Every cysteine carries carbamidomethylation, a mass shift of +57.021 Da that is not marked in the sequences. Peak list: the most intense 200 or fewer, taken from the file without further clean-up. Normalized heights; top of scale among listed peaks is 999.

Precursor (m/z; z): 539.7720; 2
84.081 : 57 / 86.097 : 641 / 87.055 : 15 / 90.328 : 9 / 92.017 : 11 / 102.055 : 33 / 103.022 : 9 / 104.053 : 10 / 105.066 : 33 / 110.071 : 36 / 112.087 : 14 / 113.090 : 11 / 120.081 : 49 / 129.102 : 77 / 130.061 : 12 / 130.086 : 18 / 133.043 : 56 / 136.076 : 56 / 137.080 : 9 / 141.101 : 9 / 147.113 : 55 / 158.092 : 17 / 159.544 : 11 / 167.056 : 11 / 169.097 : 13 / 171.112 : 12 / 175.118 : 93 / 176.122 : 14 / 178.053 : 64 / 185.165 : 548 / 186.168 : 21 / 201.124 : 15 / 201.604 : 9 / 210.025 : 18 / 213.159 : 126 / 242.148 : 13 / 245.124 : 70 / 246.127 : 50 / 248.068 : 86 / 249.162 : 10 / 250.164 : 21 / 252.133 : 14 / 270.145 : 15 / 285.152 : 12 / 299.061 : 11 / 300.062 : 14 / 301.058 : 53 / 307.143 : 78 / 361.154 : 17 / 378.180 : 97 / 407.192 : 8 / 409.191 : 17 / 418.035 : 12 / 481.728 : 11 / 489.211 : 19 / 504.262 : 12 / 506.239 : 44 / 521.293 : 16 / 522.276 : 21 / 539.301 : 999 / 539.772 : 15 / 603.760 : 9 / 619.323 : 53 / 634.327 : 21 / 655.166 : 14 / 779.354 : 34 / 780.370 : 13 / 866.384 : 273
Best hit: VISCLQACK, probability 99%
Elemental formula: C44H79N13O14S2; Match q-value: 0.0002; Protein: Calsyntenin-2 (CLSTN2, Q9H4D0); Position in protein: 534-542; Measured neutral mass: 1077.529 Da; Order not shown by the fragments: V1-I2
Identified fragments: 147.113 = y1+ +K; 307.143 = y2+ +C; 378.180 = y3+ +A; 506.239 = y4+ +Q; 619.323 = y5+ +L; 779.354 = y6+ +C; 866.384 = y7+ +S; 213.159 = b2+ +VI; 129.102 = y1-H2O+; 130.086 = y1-NH3+; 361.154 = y3-NH3+; 489.211 = y4-NH3+; 481.728 = y8-NH3++; 185.165 = a2+; 539.772 = precursor++; 201.124 = internal IS; 242.148 = internal LQ; 248.068 = internal SC; 84.081 = immonium K-NH3; 86.097 = immonium L/I; 133.043 = immonium C(cam); 186.168 = a2+ M+1

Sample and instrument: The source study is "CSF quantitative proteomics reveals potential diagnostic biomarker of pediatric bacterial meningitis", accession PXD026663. In terms of species, the sample is from Homo sapiens. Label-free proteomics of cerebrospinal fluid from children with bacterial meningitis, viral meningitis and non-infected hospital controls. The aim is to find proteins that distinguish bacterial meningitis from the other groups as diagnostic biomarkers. Sample details: material: cerebrospinal fluid. Peptides were produced with trypsin as the protease. Run on Q Exactive. The software merged each recognised isotope cluster into one peak at charge 1.